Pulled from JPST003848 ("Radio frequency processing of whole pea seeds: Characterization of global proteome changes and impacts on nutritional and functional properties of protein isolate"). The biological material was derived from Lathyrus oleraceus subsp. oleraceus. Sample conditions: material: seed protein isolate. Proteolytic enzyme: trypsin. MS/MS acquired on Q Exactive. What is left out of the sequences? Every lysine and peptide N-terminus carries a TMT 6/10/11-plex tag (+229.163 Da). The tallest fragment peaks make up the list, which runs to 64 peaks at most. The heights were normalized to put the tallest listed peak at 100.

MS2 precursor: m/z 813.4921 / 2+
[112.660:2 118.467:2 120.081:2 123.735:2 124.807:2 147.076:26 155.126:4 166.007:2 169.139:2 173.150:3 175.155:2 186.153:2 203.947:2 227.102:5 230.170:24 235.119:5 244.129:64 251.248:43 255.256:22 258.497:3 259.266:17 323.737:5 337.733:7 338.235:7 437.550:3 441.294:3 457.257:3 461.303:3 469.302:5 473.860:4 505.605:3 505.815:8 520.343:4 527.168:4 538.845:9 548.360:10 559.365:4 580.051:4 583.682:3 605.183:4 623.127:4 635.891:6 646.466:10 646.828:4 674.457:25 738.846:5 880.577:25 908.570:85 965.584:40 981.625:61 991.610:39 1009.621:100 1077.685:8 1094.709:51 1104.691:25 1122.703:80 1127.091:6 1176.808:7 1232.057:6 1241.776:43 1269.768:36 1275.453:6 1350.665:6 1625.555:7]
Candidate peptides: {"SKPHTIFLPQ": "weak, 50%", "SKPHTLFLPQ": "weak, 50%"}
Neutral mass: 1624.970 Da
Fragment ions (best match): [(1009.621, "b5+"), (908.570, "b4+"), (1122.703, "b6+"), (244.129, "y2+"), (981.625, "a5+"), (1094.709, "a6+"), (1241.776, "a7+"), (991.610, "b5-H2O+"), (1269.768, "b7+"), (147.076, "y1+"), (674.457, "b2+"), (880.577, "a4+"), (1104.691, "b6-H2O+"), (230.170, "cleaved tag"), (646.466, "a2+"), (227.102, "y2-NH3+"), (235.119, "internal PH"), (120.081, "imm. F")]